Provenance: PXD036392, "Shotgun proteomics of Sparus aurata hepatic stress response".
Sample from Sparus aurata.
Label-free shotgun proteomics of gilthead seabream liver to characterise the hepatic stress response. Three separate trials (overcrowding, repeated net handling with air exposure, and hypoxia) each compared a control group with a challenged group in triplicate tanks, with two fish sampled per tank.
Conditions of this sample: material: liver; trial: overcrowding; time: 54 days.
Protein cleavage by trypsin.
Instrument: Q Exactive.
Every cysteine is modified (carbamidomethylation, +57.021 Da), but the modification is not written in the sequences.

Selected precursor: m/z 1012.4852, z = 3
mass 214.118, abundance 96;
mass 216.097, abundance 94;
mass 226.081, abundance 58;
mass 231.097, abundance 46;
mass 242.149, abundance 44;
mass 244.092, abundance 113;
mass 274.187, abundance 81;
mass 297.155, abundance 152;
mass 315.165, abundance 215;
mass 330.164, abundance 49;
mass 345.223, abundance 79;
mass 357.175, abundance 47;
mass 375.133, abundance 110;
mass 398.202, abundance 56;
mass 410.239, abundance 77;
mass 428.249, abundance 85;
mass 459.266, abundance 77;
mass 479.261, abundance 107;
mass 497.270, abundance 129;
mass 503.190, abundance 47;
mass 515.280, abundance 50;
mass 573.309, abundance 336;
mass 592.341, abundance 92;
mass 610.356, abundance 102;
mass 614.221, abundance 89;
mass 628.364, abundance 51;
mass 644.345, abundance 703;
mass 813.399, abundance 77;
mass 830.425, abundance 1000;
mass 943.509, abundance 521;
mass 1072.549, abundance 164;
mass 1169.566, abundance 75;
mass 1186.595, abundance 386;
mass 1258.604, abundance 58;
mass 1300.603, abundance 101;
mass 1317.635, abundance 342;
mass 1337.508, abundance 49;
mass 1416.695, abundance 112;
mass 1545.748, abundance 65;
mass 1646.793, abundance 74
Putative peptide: VNTLSIQMQNEMTEVMNELWANNAVR (near certain)
Mods: none
Calculated monoisotopic mass: 3034.4311 Da
Mass error: +0.9 ppm
Explained intensity: 94%
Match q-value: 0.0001
Source protein: Trifunctional enzyme subunit alpha, mitochondrial (HADHA, A0A671Z208)
Taxon: Sparus aurata
Neutral mass: 3034.434 Da
Explained peaks:
b2+: 214.118
int(NT): 216.097
int(NE-H2O): 226.081
int(TE): 231.097
int(IQ): 242.149
int(NE): 244.092
y2+: 274.187
b3-H2O+: 297.155
b3+: 315.165
int(TEV): 330.164
y3+: 345.223
int(NEL): 357.175
int(NEM): 375.133
b4-H2O+: 410.239
b4+: 428.249
y4+: 459.266
b5-H2O+: 497.270
int(MQNE): 503.190
b5+: 515.280
y5+: 573.309
b6-H2O+: 610.356
b6+: 628.364
y6+: 644.345
y7-NH3+: 813.399
y7+: 830.425
y8+: 943.509
y9+: 1072.549
y10-NH3+: 1169.566
y10+: 1186.595
b11+: 1258.604
y11-NH3+: 1300.603
y11+: 1317.635
y12+: 1416.695
y13+: 1545.748
y14+: 1646.793